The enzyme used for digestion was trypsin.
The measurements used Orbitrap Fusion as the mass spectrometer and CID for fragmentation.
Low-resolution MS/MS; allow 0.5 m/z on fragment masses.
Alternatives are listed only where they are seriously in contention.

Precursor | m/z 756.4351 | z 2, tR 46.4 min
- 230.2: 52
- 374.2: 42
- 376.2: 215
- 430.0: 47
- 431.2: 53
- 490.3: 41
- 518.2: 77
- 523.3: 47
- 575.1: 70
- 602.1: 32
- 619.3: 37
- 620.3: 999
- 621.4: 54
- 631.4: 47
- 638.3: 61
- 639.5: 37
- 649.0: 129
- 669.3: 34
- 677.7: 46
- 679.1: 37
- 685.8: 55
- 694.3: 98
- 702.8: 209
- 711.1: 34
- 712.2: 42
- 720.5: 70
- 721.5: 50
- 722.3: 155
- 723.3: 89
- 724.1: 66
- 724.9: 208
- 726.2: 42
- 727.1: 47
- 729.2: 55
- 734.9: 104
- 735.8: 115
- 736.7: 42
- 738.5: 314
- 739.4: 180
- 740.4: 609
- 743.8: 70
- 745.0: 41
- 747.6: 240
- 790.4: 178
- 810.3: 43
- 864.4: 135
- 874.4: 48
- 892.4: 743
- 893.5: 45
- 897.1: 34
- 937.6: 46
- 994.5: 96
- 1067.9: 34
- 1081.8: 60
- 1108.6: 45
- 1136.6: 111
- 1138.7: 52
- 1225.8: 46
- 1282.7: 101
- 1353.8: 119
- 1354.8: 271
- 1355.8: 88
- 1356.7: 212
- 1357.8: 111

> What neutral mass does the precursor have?
Result 1510.856 Da; calc: (m/z − 1.00728) × 2.

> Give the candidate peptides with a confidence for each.
(tmt)-GSGSGFK(ac)PFK(tmt)
How sure: 99%

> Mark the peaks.
b2 374.2; y1 376.2; b3 431.2; a4 490.3; b4 518.2; y2 523.3; b5 575.1; y3 620.3; y3 isotope 621.4; b6 722.3; b6 isotope 723.3; p-H2O++ 747.6; y4 790.4; a7 864.4; b7-H2O 874.4; b7 892.4; b7 isotope 893.5; y5 937.6; y6 994.5; a9 1108.6; b9 1136.6; y8 1138.7; y9 1225.8

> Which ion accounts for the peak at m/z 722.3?
m/z 722.3 represents b6, namely the first 6 residues (GSGSGF), charge 1+.

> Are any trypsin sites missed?
Count: 0.